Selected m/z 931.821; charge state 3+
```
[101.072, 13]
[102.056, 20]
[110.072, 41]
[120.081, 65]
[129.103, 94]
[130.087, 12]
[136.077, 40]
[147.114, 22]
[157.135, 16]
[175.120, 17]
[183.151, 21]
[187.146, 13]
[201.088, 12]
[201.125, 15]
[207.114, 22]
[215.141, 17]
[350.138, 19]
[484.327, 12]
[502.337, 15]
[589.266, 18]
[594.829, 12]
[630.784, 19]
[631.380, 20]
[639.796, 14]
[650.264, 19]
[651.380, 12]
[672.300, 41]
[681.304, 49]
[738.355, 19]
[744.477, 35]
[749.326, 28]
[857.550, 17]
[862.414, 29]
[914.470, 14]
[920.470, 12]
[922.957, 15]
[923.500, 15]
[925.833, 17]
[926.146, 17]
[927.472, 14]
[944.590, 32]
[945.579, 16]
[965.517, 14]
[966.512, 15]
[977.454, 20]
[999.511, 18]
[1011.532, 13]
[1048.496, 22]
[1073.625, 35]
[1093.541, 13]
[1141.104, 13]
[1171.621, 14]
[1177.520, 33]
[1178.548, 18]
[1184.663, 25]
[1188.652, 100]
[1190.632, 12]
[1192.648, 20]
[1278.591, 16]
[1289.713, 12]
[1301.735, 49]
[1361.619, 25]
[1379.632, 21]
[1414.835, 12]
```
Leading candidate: SFDYHVIDAETTLLDESILENLKK [0.99]
Modified residues: none
Explained intensity: 75%
Bond coverage: 19 of 23
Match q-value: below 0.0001
From protein: Conserved hypothetical Archael protein (MMP1688, Q6LWM1)
Organism: Methanococcus maripaludis
Precursor neutral mass: 2792.441 Da
Order not shown by the fragments: S1-D3, N21-K23
Peak identities: 147.114 y1; 502.337 y4; 631.380 y5; 744.477 y6; 857.550 y7; 944.590 y8; 1073.625 y9; 1188.652 y10; 594.829 y10++; 1301.735 y11; 651.380 y11++; 1414.835 y12; 966.512 y17++; 1141.104 y20++; 350.138 b3; 650.264 b5; 749.326 b6; 862.414 b7; 977.454 b8; 1048.496 b9; 1177.520 b10; 589.266 b10++; 1278.591 b11; 639.796 b11++; 1379.632 b12; 129.103 y1-H2O; 130.087 y1-NH3; 484.327 y4-H2O; 1171.621 y10-NH3; 630.784 b11-H2O++; 1361.619 b12-H2O; 681.304 b12-H2O++; 207.114 a2; 926.146 parent-NH3+++; 187.146 internal-TL-CO; 201.088 internal-AE; 201.125 internal-SI; 215.141 internal-TL; 102.056 E immonium; 110.072 H immonium; 120.081 F immonium; 136.077 Y immonium

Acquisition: The study covers Nitratidesulfovibrio vulgaris str. Hildenborough and Methanococcus maripaludis S2. Conditions of this sample: material: whole cells; medium: CCMA medium, anaerobic, 37 °C; time: stationary phase. Proteins were digested with trypsin. Instrument = Orbitrap Exploris 480; fragmentation = HCD.